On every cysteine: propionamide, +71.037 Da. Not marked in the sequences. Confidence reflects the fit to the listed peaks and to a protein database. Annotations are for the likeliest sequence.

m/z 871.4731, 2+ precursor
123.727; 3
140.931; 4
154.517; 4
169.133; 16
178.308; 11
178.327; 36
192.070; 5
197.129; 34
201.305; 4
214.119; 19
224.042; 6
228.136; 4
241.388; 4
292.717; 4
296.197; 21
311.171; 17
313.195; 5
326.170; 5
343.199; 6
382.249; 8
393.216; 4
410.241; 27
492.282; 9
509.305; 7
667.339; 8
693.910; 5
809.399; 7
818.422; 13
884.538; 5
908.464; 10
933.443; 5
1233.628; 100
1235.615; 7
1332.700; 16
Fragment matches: 169.133: int(PV-CO) | 197.129: int(PV) | 214.119: b2 | 228.136: int(QV) | 296.197: int(PVV) | 311.171: b3 | 326.170: int(VPE) | 393.216: b4-NH3 | 410.241: b4 | 492.282: b5-NH3 | 509.305: b5 | 667.339: int(PEVVNQ) | 809.399: y6 | 908.464: y7 | 1233.628: y10 | 1332.700: y11
Hits: {"VNPVVPEVVNQVCFK": 0.90}
Modifications: only the fixed ones; Chemical formula: C79H128N20O22S; Error: +4.8 ppm; Backbone bonds with an ion: 6 of 14; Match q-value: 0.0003

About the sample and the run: Sample conditions: organism: Arabidopsis thaliana; material: recombinant DMC1 protein purified from Escherichia coli; treatment: in vitro ubiquitination assay. Proteolysis: trypsin. The instrument was Orbitrap Fusion Lumos.